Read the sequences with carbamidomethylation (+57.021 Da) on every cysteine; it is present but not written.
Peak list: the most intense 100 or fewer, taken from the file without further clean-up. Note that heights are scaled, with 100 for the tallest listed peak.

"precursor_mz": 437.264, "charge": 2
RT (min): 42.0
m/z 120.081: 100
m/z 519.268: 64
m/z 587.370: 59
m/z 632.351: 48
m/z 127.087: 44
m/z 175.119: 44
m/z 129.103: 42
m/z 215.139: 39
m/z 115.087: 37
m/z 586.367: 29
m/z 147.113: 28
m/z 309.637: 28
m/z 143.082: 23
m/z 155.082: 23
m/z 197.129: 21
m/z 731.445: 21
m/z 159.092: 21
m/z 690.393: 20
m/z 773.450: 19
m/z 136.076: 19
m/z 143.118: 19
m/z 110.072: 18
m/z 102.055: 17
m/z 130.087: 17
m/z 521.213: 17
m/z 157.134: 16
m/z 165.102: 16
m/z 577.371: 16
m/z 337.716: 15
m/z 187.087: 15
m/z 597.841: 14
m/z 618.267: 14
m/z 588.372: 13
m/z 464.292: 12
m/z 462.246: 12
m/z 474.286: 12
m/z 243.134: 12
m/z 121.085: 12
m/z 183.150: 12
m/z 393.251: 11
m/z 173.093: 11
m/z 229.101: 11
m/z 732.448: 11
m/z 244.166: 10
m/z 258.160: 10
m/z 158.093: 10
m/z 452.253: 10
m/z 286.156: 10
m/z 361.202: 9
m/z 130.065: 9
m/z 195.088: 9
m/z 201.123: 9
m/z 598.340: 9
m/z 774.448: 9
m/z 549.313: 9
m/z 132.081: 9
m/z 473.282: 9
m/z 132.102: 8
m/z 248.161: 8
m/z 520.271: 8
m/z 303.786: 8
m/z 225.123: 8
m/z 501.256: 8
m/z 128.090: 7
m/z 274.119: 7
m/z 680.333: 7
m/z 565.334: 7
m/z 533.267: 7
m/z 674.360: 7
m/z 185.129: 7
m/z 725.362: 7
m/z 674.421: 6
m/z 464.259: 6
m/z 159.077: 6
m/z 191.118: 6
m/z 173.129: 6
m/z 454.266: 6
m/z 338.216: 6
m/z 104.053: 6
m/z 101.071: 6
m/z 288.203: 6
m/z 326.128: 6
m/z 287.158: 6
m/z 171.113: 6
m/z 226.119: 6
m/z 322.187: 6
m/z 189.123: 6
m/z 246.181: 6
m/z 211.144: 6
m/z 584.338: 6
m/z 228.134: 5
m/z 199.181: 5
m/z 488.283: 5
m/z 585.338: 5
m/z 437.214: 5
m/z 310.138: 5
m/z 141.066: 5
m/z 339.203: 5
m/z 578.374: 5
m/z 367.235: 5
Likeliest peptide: AAGPLAFVK
Conf.: 99%
Competing matches: none
Modified residues: none; Formula: C42H68N10O10; Matched intensity: 26%; Bonds covered: 7 of 8; Observed mass: 872.513 Da; Order not fixed by the main ion series: none
Fragment assignments: imm(F) = 120.081, y1-H2O = 129.103, a2 = 115.087, y1 = 147.113, b2 = 143.082, y7 = 731.445, y1-NH3 = 130.087, y5 = 577.371, y6²⁺ = 337.716, y4 = 464.292, imm(F)+i = 121.085, y3 = 393.251, y7+i = 732.448, y6 = 674.421, y6²⁺+i = 338.216, AGP internal = 226.119, y2 = 246.181, AGPL internal = 339.203, y5+i = 578.374

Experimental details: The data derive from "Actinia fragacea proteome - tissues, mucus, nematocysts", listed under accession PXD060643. The specimen is from Actinia fragacea. Conditions of this sample: extract: SDT buffer protein extract, trypsin digest. For digestion, trypsin was used. Acquisition: HCD on Q Exactive HF.